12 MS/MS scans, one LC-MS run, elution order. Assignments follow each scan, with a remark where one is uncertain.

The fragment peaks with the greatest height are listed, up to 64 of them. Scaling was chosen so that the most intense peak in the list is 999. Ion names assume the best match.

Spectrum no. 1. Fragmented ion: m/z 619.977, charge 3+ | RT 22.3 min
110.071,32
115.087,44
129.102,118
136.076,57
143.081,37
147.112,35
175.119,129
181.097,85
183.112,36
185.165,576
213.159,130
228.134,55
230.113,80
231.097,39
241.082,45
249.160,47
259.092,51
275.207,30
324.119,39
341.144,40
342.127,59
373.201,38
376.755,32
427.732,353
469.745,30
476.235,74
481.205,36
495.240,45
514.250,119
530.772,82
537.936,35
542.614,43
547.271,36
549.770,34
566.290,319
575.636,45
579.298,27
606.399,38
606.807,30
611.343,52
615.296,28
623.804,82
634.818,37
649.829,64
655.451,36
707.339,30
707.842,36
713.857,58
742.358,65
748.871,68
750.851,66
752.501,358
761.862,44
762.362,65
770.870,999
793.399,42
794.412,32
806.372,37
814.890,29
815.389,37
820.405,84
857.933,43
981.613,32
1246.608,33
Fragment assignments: none
First choice: not identified

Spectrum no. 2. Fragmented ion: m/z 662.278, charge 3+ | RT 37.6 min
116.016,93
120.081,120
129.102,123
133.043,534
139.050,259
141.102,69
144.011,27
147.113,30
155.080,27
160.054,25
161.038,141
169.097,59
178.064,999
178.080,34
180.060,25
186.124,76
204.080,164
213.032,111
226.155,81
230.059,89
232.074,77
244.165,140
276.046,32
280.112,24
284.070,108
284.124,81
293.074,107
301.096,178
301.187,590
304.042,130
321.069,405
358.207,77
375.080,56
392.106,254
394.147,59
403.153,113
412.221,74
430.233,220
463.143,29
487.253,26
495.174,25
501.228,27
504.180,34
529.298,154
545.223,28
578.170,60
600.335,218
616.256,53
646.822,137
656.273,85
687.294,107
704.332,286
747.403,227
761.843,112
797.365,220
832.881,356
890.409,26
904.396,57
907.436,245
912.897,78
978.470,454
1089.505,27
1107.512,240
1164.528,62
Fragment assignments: 147.113 is y1, 244.165 is y2, 301.187 is y3, 430.233 is y4, 529.298 is y5, 600.335 is y6, 747.403 is y7, 907.436 is y8, 978.470 is y9, 1107.512 is y10, 646.822 is y11²⁺, 704.332 is y12²⁺, 761.843 is y13²⁺, 797.365 is y14²⁺, 832.881 is y15²⁺, 912.897 is y16²⁺, 321.069 is b2, 392.106 is b3, 463.143 is b4, 578.170 is b5, 504.180 is b8²⁺, 129.102 is y1-H2O, 226.155 is y2-H2O, 412.221 is y4-H2O, 890.409 is y8-NH3, 1089.505 is y10-H2O, 495.174 is b8-H2O²⁺, 133.043 is a1, 293.074 is a2, 656.273 is prec-H2O³⁺, 155.080 is GP internal, 204.080 is C[Carbamidomethyl]A-CO internal, 232.074 is C[Carbamidomethyl]A internal, 284.124 is EGP internal, 501.228 is DK[Carbamidomethyl]EA internal, 545.223 is DDK[Carbamidomethyl]E internal, 120.081 is imm(F)
First choice: C[Carbamidomethyl]C[Carbamidomethyl]AADDK[Carbamidomethyl]EAC[Carbamidomethyl]FAVEGPK
Conf.: 0.70
Alternative assignments: anything else [0.30]

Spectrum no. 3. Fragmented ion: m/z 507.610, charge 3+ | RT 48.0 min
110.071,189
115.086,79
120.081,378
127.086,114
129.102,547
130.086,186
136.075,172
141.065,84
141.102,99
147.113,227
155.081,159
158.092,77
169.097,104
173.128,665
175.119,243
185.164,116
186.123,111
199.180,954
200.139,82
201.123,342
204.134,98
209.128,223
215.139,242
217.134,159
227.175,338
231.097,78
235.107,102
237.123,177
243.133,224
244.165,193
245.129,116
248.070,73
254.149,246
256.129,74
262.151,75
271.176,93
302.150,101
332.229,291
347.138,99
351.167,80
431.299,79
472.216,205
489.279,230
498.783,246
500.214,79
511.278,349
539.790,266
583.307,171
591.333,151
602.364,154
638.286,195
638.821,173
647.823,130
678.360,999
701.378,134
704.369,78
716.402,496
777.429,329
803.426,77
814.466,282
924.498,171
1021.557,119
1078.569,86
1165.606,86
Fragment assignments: 147.113 is y1, 332.229 is y2, 431.299 is y3, 591.333 is y4, 678.360 is y5, 777.429 is y6, 924.498 is y7, 1021.557 is y8, 511.278 is y8²⁺, 1078.569 is y9, 539.790 is y9²⁺, 1165.606 is y10, 583.307 is y10²⁺, 647.823 is y11²⁺, 704.369 is y12²⁺, 227.175 is b2, 129.102 is y1-H2O, 130.086 is y1-NH3, 638.821 is y11-H2O²⁺, 199.180 is a2, 127.086 is GP-CO internal, 155.081 is GP internal, 215.139 is LE-CO internal, 217.134 is PF-CO internal, 243.133 is LE internal, 245.129 is PF internal, 248.070 is SC[Carbamidomethyl] internal, 302.150 is GPF internal, 347.138 is VSC[Carbamidomethyl] internal, 120.081 is imm(F)
First choice: ILESGPFVSC[Carbamidomethyl]VK[Carbamidomethyl]K
Conf.: 0.75
Alternative assignments: anything else [0.25]

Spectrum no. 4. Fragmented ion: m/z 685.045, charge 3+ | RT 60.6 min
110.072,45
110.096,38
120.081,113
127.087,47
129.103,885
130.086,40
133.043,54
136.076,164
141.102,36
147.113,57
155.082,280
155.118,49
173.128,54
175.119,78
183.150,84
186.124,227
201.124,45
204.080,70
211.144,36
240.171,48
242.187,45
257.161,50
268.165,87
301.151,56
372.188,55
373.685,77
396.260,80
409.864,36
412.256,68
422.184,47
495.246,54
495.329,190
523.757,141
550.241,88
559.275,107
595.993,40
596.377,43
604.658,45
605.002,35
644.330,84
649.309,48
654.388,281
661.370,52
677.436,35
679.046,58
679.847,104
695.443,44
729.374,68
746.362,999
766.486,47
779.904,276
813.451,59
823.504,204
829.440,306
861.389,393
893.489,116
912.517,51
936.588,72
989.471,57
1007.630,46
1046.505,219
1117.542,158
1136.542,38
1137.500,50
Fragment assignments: 175.119 is y1, 422.184 is y3, 550.241 is y4, 649.309 is y5, 746.362 is y6, 373.685 is y6²⁺, 861.389 is y7, 495.246 is y8²⁺, 1046.505 is y9, 523.757 is y9²⁺, 1117.542 is y10, 559.275 is y10²⁺, 644.330 is y12²⁺, 679.847 is y13²⁺, 729.374 is y14²⁺, 779.904 is y15²⁺, 829.440 is y16²⁺, 893.489 is y17²⁺, 595.993 is y17³⁺, 155.082 is b2, 268.165 is b3, 396.260 is b4, 495.329 is b5, 596.377 is b6, 695.443 is b7, 766.486 is b8, 823.504 is b9, 412.256 is b9²⁺, 936.588 is b10, 1007.630 is b11, 654.388 is b14²⁺, 677.436 is b7-H2O, 127.087 is a2, 240.171 is a3, 679.046 is prec-H2O³⁺, 173.128 is VT-CO internal, 186.124 is GK internal, 201.124 is VT internal, 242.187 is IK internal, 257.161 is AGK internal, 301.151 is GKD internal, 372.188 is AGKD internal, 133.043 is imm(C(cam))
First choice: [Delta:H(2)C(2)]-AGIKVTVAGLAGKDPVQC[Carbamidomethyl]SR
Conf.: 0.85
Alternative assignments: anything else [0.15]
Modifications: an acetaldehyde adduct on the N-terminus and carbamidomethylation on C18
Intensity explained: 73%

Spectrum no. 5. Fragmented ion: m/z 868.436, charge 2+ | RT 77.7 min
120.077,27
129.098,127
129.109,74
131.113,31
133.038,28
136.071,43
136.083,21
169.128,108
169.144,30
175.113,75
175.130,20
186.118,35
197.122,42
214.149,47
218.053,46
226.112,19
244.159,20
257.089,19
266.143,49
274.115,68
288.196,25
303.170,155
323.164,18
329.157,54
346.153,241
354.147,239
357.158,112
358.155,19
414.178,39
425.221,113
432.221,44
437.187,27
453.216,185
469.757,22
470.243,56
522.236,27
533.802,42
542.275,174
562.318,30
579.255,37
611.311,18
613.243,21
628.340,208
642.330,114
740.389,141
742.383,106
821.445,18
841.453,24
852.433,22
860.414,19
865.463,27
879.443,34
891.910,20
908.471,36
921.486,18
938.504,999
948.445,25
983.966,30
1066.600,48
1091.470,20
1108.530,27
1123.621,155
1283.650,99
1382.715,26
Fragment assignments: 432.221 is y3, 628.340 is y5, 742.383 is y6, 841.453 is y7, 938.504 is y8, 469.757 is y8²⁺, 1066.600 is y9, 533.802 is y9²⁺, 1123.621 is y10, 562.318 is y10²⁺, 1283.650 is y11, 642.330 is y11²⁺, 1382.715 is y12, 740.389 is y13²⁺, 354.147 is b3, 453.216 is b4, 613.243 is b5, 1108.530 is b10, 611.311 is y5-NH3, 921.486 is y8-NH3, 425.221 is a4, 346.153 is C[Carbamidomethyl]GK internal, 357.158 is PVC[Carbamidomethyl] internal, 414.178 is PVC[Carbamidomethyl]G internal, 470.243 is LPVC[Carbamidomethyl] internal, 542.275 is PVC[Carbamidomethyl]GK internal
First choice: C[Pyro-carbamidomethyl]LPVC[Carbamidomethyl]GKPVNPVEQR
Conf.: 0.75
Alternative assignments: anything else [0.25]

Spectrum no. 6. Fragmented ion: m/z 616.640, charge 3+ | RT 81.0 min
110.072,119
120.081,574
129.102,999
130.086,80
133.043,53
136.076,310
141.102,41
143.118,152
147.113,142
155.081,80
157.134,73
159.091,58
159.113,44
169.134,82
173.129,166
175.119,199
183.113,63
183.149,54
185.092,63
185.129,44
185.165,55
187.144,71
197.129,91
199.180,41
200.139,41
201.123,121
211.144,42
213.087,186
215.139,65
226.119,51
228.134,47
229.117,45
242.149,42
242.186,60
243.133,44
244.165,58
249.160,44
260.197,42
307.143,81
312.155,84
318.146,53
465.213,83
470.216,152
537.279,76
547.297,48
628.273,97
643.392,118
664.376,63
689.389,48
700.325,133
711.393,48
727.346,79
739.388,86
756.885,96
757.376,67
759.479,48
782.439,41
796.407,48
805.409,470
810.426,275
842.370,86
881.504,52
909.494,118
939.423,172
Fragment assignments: 147.113 is y1, 307.143 is y2, 465.213 is y4, 628.273 is y5, 727.346 is y6, 842.370 is y7, 939.423 is y8, 470.216 is y8²⁺, 739.388 is b7, 810.426 is b8, 909.494 is b9, 129.102 is y1-H2O, 130.086 is y1-NH3, 756.885 is y14-NH3²⁺, 711.393 is a7, 881.504 is a9, 242.149 is GIA internal, 312.155 is VPD internal, 110.072 is imm(H), 120.081 is imm(F), 133.043 is imm(C(cam)), 136.076 is imm(Y)
First choice: [Carbamidomethyl]-GFGHIGIAVPDVYSAC[Carbamidomethyl]K
Conf.: 0.35
Alternative assignments: GFGH[Carbamidomethyl]IGIAVPDVYSAC[Carbamidomethyl]K [0.30]; anything else [0.35]

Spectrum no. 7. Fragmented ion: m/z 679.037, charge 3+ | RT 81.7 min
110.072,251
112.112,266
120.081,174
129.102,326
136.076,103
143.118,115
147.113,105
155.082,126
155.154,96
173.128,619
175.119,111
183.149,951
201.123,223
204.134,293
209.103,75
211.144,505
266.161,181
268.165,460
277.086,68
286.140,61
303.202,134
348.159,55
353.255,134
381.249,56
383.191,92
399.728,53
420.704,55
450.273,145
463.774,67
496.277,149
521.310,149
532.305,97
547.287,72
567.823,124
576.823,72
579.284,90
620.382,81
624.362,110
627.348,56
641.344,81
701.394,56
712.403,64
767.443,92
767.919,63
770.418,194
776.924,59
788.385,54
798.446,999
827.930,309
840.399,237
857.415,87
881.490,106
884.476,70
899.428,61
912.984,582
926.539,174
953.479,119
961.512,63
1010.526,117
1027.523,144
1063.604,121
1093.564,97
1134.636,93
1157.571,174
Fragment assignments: 175.119 is y1, 701.394 is y7, 798.446 is y8, 399.728 is y8²⁺, 926.539 is y9, 463.774 is y9²⁺, 1063.604 is y10, 532.305 is y10²⁺, 1134.636 is y11, 567.823 is y11²⁺, 624.362 is y12²⁺, 770.418 is y14²⁺, 827.930 is y15²⁺, 884.476 is y16²⁺, 912.984 is y17²⁺, 211.144 is b2, 268.165 is b3, 381.249 is b4, 496.277 is b5, 788.385 is b7, 627.348 is y6-NH3, 112.112 is a1, 183.149 is a2, 353.255 is a4, 155.082 is PG internal, 209.103 is AH internal, 266.161 is HK internal, 286.140 is GLD internal, 110.072 is imm(H), 136.076 is imm(Y)
First choice: [Delta:H(2)C(2)]-LAGLDYELAHKPGLVAGER
Conf.: 0.80
Alternative assignments: anything else [0.20]

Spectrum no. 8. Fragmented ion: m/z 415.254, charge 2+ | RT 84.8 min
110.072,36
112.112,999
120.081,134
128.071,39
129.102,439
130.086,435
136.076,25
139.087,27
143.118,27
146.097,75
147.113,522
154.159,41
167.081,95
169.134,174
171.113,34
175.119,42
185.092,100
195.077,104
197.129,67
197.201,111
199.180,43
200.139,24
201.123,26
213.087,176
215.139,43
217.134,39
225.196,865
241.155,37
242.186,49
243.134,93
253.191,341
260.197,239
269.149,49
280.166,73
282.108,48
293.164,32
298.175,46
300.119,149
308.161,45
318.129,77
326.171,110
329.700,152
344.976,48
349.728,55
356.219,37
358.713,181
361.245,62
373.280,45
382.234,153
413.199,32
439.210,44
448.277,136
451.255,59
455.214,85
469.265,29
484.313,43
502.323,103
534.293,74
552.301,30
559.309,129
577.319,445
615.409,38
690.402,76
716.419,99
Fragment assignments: 147.113 is y1, 260.197 is y2, 361.245 is y3, 448.277 is y4, 577.319 is y5, 690.402 is y6, 253.191 is b2, 382.234 is b3, 469.265 is b4, 129.102 is y1-H2O, 130.086 is y1-NH3, 242.186 is y2-H2O, 559.309 is y5-H2O, 451.255 is b4-H2O, 552.301 is b5-H2O, 112.112 is a1, 225.196 is a2, 197.129 is TL-H2O internal, 215.139 is TL internal, 243.134 is LE internal, 300.119 is EST-H2O internal, 318.129 is EST internal
First choice: [Delta:H(2)C(2)]-ILESTLK
Conf.: 0.85
Alternative assignments: anything else [0.15]
Modifications: an acetaldehyde adduct on the N-terminus
Intensity explained: 66%

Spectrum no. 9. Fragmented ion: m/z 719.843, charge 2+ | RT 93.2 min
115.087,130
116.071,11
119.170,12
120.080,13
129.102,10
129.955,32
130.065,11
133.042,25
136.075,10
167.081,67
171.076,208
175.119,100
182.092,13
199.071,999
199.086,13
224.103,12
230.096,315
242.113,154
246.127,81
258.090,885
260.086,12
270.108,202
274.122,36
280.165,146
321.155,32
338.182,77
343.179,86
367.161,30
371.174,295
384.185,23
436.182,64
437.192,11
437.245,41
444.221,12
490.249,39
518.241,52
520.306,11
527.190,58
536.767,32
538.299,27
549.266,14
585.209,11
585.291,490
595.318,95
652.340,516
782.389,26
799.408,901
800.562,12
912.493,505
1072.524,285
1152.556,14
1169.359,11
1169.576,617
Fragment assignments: 175.119 is y1, 338.182 is y2, 437.245 is y3, 538.299 is y4, 595.318 is y5, 652.340 is y6, 799.408 is y7, 912.493 is y8, 1072.524 is y9, 536.767 is y9²⁺, 1169.576 is y10, 585.291 is y10²⁺, 199.071 is b2, 270.108 is b3, 367.161 is b4, 527.190 is b5, 321.155 is y2-NH3, 782.389 is y7-NH3, 1152.556 is y10-NH3, 171.076 is a2, 242.113 is a3, 230.096 is PC[Carbamidomethyl]-CO internal, 246.127 is C[Carbamidomethyl]I-CO internal, 258.090 is PC[Carbamidomethyl] internal, 274.122 is C[Carbamidomethyl]I internal, 371.174 is PC[Carbamidomethyl]I internal, 518.241 is PC[Carbamidomethyl]IF internal, 120.080 is imm(F), 133.042 is imm(C(cam)), 136.075 is imm(Y)
First choice: [Delta:H(2)C(2)]-DGAPC[Carbamidomethyl]IFGGTVYR
Conf.: 0.85
Alternative assignments: anything else [0.15]
Modifications: an acetaldehyde adduct on the N-terminus and carbamidomethylation on C5
Intensity explained: 90%

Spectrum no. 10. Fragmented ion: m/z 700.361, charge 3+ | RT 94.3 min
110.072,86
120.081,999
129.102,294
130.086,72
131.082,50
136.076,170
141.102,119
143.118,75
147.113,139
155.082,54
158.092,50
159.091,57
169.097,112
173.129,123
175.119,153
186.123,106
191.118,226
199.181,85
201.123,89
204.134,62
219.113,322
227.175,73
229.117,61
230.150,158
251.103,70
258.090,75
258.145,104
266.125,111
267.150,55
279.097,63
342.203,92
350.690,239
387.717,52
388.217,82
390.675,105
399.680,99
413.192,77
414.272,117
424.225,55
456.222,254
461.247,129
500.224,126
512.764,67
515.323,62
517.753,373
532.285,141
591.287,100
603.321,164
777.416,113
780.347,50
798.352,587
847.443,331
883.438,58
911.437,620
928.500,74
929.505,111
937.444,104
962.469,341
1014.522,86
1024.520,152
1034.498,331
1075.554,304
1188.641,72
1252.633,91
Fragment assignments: 175.119 is y1, 461.247 is y5, 532.285 is y6, 603.321 is y7, 350.690 is y8²⁺, 847.443 is y9, 424.225 is y9²⁺, 962.469 is y10, 1075.554 is y11, 1188.641 is y12, 266.125 is b2, 413.192 is b3, 500.224 is b4, 798.352 is b7, 399.680 is b7²⁺, 911.437 is b8, 456.222 is b8²⁺, 1024.520 is b9, 512.764 is b9²⁺, 1252.633 is b11, 158.092 is y1-NH3, 780.347 is b7-H2O, 390.675 is b7-H2O²⁺, 883.438 is b17-NH3²⁺, 141.102 is PA-CO internal, 169.097 is PA internal, 199.181 is II-CO internal, 201.123 is LD-CO internal, 227.175 is II internal, 229.117 is LD internal, 342.203 is ILD internal, 110.072 is imm(H), 120.081 is imm(F)
First choice: [Carbamidomethyl]-AHFSPSNIILDFPAAGSAAR
Conf.: 0.35
Alternative assignments: AH[Carbamidomethyl]FSPSNIILDFPAAGSAAR [0.35]; anything else [0.30]

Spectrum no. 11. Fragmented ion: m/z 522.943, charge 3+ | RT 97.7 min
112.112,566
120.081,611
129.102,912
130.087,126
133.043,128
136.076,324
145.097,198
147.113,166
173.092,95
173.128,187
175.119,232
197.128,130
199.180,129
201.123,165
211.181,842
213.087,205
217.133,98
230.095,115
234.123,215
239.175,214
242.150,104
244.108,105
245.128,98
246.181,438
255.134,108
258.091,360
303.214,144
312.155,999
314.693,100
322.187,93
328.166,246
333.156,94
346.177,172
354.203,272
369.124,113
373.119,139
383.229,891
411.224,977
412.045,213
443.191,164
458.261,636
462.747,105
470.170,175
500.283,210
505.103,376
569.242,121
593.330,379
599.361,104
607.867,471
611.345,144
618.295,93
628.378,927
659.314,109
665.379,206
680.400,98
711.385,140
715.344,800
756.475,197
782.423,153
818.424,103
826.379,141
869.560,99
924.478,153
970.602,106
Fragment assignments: 147.113 is y1, 246.181 is y2, 458.261 is y4, 618.295 is y5, 715.344 is y6, 197.128 is b2, 312.155 is b3, 411.224 is b4, 611.345 is b6, 129.102 is y1-H2O, 130.087 is y1-NH3, 826.379 is y7-NH3, 593.330 is b6-H2O, 112.112 is a1, 383.229 is a4, 373.119 is C[Carbamidomethyl]PD internal, 470.170 is PC[Carbamidomethyl]PD internal, 569.242 is PC[Carbamidomethyl]PDV internal, 133.043 is imm(C(cam))
First choice: [Delta:H(2)C(2)]-LGDVISIQPC[Carbamidomethyl]PDVK
Conf.: 0.90
Alternative assignments: none close
Modifications: an acetaldehyde adduct on the N-terminus and carbamidomethylation on C10
Intensity explained: 45%

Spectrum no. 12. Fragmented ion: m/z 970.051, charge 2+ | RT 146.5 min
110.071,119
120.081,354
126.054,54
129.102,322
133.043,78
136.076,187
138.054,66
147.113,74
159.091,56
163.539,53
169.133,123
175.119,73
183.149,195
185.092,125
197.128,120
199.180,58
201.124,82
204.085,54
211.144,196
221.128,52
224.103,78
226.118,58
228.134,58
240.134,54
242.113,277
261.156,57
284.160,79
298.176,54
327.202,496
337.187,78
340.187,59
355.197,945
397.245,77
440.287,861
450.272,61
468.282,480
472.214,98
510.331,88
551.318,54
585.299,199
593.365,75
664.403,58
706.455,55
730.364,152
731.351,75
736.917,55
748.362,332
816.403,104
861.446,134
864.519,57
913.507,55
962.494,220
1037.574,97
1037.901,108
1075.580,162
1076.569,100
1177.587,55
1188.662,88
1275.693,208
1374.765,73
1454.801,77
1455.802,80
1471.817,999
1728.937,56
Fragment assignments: 147.113 is y1, 261.156 is y2, 472.214 is y4, 585.299 is y5, 748.362 is y6, 861.446 is y7, 962.494 is y8, 1075.580 is y9, 1188.662 is y10, 1275.693 is y11, 1374.765 is y12, 1471.817 is y13, 1728.937 is y16, 913.507 is y17²⁺, 211.144 is b2, 298.176 is b3, 355.197 is b4, 468.282 is b5, 664.403 is b7, 864.519 is b9, 129.102 is y1-H2O, 1454.801 is y13-NH3, 337.187 is b4-H2O, 450.272 is b5-H2O, 183.149 is a2, 327.202 is a4, 440.287 is a5, 169.133 is PV-CO internal, 185.092 is PS internal, 197.128 is PV internal, 201.124 is SL internal, 224.103 is PSG-H2O internal, 242.113 is PSG internal, 284.160 is PVS internal, 397.245 is LPVS internal, 510.331 is PVSLL internal, 551.318 is PSGLPV internal, 136.076 is imm(Y), 1455.802 is y13-NH3 M+1
First choice: LPSGLPVSLLTLYLD[Dehydrated]NNK
Conf.: 0.85
Alternative assignments: anything else [0.15]
Modifications: dehydration on D15
Intensity explained: 79%

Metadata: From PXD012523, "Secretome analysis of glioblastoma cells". Material from Homo sapiens was analysed. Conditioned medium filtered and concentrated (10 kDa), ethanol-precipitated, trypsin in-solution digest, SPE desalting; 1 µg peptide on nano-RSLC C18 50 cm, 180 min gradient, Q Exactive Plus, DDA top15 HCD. Experimental condition: strain: LN308 glioblastoma cell line; material: conditioned medium (secretome); medium: serum-free DMEM; extract: ethanol-precipitated proteins, tryptic digest. Digestion enzyme: trypsin. Tandem mass spectra were obtained by HCD.